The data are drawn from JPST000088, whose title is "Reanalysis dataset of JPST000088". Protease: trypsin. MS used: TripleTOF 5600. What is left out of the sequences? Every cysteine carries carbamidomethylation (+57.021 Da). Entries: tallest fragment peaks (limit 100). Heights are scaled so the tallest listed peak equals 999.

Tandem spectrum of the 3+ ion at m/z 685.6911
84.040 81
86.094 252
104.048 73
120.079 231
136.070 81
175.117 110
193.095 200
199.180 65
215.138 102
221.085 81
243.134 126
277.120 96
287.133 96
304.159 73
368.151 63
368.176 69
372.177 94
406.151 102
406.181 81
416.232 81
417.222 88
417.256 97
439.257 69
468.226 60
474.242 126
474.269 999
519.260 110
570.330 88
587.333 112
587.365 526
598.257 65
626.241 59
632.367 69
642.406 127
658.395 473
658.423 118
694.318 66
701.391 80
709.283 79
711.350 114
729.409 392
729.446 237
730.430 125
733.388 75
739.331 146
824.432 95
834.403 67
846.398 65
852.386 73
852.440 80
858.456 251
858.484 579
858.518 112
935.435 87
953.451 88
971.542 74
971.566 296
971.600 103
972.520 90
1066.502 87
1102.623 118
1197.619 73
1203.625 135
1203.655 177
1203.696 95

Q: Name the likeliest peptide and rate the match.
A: GYFEELITMLEAALGLER (prob. 99%)

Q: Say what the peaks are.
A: 474.269 y4; 658.395 y6; 729.409 y7; 86.094 L/I immonium; 858.456 y8; 120.079 F immonium; 193.095 a2; 739.331 b6; 1203.625 y11; 175.117 y1; 287.133 y2-NH3; 570.330 y5-NH3; 953.451 b8; 935.435 b8-H2O; 1066.502 b9-H2O; 971.542 y9; 304.159 y2; 834.403 b7-H2O; 368.151 b3; 626.241 b5

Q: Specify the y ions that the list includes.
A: y1, y2, y4, y6, y7, y8, y9 and y11.